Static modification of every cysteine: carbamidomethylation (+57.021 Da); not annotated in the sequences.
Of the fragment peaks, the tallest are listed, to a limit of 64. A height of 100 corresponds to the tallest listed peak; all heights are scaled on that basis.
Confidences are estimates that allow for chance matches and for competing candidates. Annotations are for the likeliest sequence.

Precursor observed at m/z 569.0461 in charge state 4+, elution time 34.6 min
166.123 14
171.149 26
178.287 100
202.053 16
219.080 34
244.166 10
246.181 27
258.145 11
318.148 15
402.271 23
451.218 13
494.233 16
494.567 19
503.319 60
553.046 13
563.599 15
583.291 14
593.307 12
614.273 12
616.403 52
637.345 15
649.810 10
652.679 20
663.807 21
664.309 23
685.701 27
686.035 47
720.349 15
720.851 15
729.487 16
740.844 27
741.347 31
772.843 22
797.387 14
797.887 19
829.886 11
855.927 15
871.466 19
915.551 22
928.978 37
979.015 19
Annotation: y2 at 246.181, y4 at 402.271, y5 at 503.319, y6 at 616.403, y7 at 729.487, y9 at 915.551, y15++ at 871.466, y16++ at 928.978, y17+++ at 652.679, y18+++ at 685.701, b2 at 219.080, b3 at 318.148, b13++ at 772.843, precursor-CH4SO++++ at 553.046, int(TGV) at 258.145, y18+++ isotope at 686.035
Putative peptide: AM(ox)VVDQFREHEGEIITGVVK (prob. 99%)
Formula: C99H161N27O32S; Cleavages seen: 10 of 19; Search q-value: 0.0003; Organism: Escherichia coli; Order not shown by the fragments: A1-M2, Q6-E11, G12-E13, G17-V18, V19-K20

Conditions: Organism(s): Escherichia coli. Experimental condition: run type: fraction series; strain: K12; material: affinity pull-down eluate from cell lysate; genotype: SPA-tagged yacL; treatment: anti-FLAG pull-down, bait YacL; extract: sulfo-SDA crosslinked tryptic peptides, peptide size exclusion fraction; fraction: SEC fraction 07. Proteins were subjected to digestion with trypsin. Data were collected on Orbitrap Fusion Lumos.